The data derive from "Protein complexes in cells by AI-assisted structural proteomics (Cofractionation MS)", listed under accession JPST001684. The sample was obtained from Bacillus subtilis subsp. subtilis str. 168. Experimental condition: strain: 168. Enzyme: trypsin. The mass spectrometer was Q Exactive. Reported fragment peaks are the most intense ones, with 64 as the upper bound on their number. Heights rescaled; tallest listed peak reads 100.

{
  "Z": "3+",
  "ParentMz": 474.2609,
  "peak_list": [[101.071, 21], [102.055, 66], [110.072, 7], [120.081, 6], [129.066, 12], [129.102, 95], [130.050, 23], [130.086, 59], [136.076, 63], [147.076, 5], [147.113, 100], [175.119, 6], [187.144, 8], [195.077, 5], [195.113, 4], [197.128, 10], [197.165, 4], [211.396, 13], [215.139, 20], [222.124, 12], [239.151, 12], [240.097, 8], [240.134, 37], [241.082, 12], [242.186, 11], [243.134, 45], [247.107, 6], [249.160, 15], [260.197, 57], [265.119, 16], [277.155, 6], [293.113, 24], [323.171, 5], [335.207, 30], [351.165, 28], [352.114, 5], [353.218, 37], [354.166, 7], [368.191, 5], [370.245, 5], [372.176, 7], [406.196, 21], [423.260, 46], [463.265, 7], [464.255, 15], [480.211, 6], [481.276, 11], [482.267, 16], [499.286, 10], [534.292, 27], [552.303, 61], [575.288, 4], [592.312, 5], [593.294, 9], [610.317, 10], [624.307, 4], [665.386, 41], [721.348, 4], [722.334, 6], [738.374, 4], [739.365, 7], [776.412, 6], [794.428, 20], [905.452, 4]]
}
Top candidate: QKLEQELEYLK
Probability correct: 0.99
Modifications: none
Elemental formula: C64H105N15O21
Precursor mass error: -0.1 ppm
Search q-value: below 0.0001
Organism: Bacillus subtilis
Precursor neutral mass: 1419.761 Da
Stretches of unproven order: Q1-L3
Peak identities: 147.11 = y(1), 129.10 = y(1)-18, 102.06 = imm E, 136.08 = imm Y, 552.30 = y(4), 130.09 = y(1)-17, 260.20 = y(2), 423.26 = y(3), 243.13 = int. LE, 665.39 = y(5), 240.13 = b(2)-17, 353.22 = b(3)-17, 534.29 = y(4)-18, 293.11 = int. EY, 101.07 = a(1), 406.20 = int. LEY, 215.14 = int. LE-28, 794.43 = y(6), 265.12 = int. EY-28, 249.16 = int. YL-28, 239.15 = b(2)-18, 481.28 = b(4)-18, 242.19 = y(2)-18, 610.32 = b(5)-17, 499.29 = b(4), 739.37 = b(6)-17, 354.17 = int. ELE-18, 372.18 = int. ELE, 776.41 = y(6)-18, 277.16 = int. YL, 120.08 = b(2)-18^2, 370.25 = b(3), 738.37 = b(6)-18